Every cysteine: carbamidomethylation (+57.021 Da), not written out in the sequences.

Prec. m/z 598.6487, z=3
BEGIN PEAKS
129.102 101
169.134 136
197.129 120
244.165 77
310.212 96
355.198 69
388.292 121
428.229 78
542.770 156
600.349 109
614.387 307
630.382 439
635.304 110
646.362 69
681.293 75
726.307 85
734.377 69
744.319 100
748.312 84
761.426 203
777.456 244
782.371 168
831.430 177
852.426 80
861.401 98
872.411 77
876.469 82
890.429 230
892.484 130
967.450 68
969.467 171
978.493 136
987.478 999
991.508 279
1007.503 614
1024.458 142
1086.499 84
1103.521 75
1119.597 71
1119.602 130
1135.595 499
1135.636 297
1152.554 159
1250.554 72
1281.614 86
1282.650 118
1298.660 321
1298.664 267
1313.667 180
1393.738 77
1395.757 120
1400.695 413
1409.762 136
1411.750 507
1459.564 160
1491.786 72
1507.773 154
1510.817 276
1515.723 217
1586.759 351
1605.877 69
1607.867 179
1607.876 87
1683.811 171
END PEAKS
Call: ADPVLYKDDFP[Oxidation]EKLK
P(correct): 70%
Other candidates: none
Peaks accounted for: 129.10: y1-18, 310.21: internal PVL, 388.29: y3, 630.38: y5, 777.46: y6, 892.48: y7, 1007.50: y8, 1135.60: y9, 1298.66: y10, 1393.74: y11-18, 1411.75: y11, 1510.82: y12, 1607.87: y13

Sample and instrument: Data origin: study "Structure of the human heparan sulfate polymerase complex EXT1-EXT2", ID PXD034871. This sample is of Homo sapiens origin. The protease used was trypsin. Mass spectrometer: Q Exactive.